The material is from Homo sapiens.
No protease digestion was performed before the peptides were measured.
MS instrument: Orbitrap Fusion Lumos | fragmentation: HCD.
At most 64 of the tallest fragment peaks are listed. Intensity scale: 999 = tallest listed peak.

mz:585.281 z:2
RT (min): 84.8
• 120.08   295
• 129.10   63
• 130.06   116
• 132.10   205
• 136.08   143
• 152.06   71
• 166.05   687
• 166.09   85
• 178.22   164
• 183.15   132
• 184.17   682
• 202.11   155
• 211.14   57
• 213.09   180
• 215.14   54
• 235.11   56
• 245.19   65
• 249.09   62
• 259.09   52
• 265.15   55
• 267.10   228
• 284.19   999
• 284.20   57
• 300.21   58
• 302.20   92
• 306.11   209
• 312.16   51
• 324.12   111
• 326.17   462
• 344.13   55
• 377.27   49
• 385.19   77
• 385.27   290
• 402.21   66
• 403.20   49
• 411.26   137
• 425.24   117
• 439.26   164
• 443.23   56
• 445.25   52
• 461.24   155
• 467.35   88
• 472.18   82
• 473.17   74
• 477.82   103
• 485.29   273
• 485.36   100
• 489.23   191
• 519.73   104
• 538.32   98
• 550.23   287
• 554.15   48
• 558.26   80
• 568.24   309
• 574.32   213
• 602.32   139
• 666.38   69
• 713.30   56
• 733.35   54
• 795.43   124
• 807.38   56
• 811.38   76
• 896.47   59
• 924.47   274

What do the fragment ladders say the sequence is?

A precursor at m/z 585.281 with charge 2+ means a neutral mass of 1168.547 Da.

y ladder (C-terminus first), start = water + proton (19.018):
y1 166.05: +147.03 = M(+15.99)
y2 267.10: +101.05 = T
y3 324.12: +57.02 = G
y5 568.24: +244.12 = maybe F + P, or L/I + M; order not shown
Last y ion to whole peptide (MH+): 601.31 = an unread stretch

b ions read from the N-terminal end; the starting point is a proton (1.007):
b2 211.14: +210.13 = maybe L/I + P; order not shown
b3 326.17: +115.03 = D
b4 439.26: +113.09 = L/I
b5 602.32: +163.06 = Y

Partial sequence: [gap 210.13]DLY[gap 244.12]GTM[+15.9949]. L = Leu or Ile.

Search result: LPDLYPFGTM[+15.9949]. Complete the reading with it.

LP weighs 210.137, for the gap of 210.13.
PF weighs 244.121, for the gap of 244.12.
Calculated mass 1168.547 Da; observed 1168.547 Da.

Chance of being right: 99%
Peak identities: 166.05 -> y1, 267.10 -> y2, 324.12 -> y3, 568.24 -> y5, 211.14 -> b2, 326.17 -> b3, 439.26 -> b4, 602.32 -> b5, 249.09 -> y2-H2O, 306.11 -> y3-H2O, 550.23 -> y5-H2O, 713.30 -> y6-H2O, 183.15 -> a2, 411.26 -> a4, 574.32 -> a5, 403.20 -> PFGT internal, 489.23 -> PDLY internal, 733.35 -> PDLYPF internal, 120.08 -> imm(F), 136.08 -> imm(Y)
Likely co-fragmented peptide: LPVDIQEEIL, charge 2, m/z 584.83; its peaks: 132.10 -> y1, 245.19 -> y2, 425.24 -> b4, 538.32 -> b5, 666.38 -> b6, 795.43 -> b7, 924.47 -> b8